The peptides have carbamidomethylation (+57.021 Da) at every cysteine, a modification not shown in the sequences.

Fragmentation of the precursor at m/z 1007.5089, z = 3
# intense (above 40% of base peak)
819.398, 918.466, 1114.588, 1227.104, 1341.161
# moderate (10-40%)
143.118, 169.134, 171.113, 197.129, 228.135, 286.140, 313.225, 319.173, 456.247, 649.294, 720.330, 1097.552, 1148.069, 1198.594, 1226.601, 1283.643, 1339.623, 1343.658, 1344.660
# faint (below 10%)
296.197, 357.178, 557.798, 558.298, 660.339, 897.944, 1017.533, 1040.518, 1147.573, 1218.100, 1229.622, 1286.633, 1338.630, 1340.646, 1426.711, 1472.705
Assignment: AVGIDLGTTNSVVSVLEGGDPVVVANSEGSR plus a sodium ion in place of a proton (+21.982 Da), site not determined
Match confidence: highly likely, 90%
Taxon: Mycobacterium tuberculosis
Measured neutral mass: 3019.505 Da
Fragment ions:
mz,ion
1114.588,y11
819.398,y8
918.466,y9
720.330,y7
143.118,a2
228.135,b3
1344.660,y14 M+1
1343.658,y14
1226.601,y25²⁺
171.113,b2
1097.552,y11-NH3
456.247,b5
286.140,int(GID)
649.294,y6
319.173,y3
197.129,int(PV)
169.134,int(PV-CO)
296.197,int(PVV)
1017.533,y10
558.298,y11²⁺ M+1
1286.633,y13
557.798,y11²⁺
1218.100,y25-NH3²⁺
1147.573,y23²⁺
1229.622,y12

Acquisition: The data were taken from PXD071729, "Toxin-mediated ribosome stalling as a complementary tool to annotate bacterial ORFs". The sample material stems from Mycobacterium tuberculosis H37Rv. The digestion used trypsin. The instrument used was Orbitrap Eclipse.